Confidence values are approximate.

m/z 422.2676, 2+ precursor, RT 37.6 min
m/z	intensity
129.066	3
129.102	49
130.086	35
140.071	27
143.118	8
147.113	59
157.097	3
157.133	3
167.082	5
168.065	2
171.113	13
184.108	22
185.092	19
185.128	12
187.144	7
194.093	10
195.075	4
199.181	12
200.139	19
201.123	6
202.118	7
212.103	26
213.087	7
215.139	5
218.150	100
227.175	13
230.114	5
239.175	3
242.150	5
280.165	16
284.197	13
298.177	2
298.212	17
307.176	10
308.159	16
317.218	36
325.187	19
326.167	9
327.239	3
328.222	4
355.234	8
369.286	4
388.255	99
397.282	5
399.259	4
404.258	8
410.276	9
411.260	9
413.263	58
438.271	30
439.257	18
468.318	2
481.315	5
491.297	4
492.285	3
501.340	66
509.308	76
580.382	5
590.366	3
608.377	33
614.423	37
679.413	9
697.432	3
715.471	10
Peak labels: 129.10 -> y1-18; 130.09 -> y1-17; 143.12 -> int AV-28; 147.11 -> y1; 157.13 -> int LA-28; 171.11 -> int AV; 185.13 -> int LA; 187.14 -> int TL-28; 199.18 -> int LL-28; 200.14 -> y2-18; 201.12 -> y2-17; 202.12 -> a2; 212.10 -> b2-18; 213.09 -> b2-17; 215.14 -> int TL; 218.15 -> y2; 227.18 -> int LL; 230.11 -> b2; 242.15 -> int AVA; 284.20 -> int LAV; 298.21 -> int LLA; 317.22 -> y3; 325.19 -> b3-18; 326.17 -> b3-17; 328.22 -> int TLL; 355.23 -> int LAVA; 388.26 -> y4; 397.28 -> int LLAV; 399.26 -> int TLLA; 413.26 -> p-18^2+; 438.27 -> b4-18; 439.26 -> b4-17; 501.34 -> y5; 509.31 -> b5-18; 608.38 -> b6-18; 614.42 -> y6; 679.41 -> b7-18; 715.47 -> y7
Ranking:
1. QTLLAVAK: 99%
Formula: C38H70N10O11
Calculated monoisotopic mass: 842.5226 Da
Matched intensity: 83%
Protein match: Leucine-rich alpha-2-glycoprotein (LRG1, P02750)
Position in protein: 338-345
Neutral mass: 842.521 Da
Residues the ladder does not order: none

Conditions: Sample origin: Homo sapiens. The experiment used HCD for fragmentation.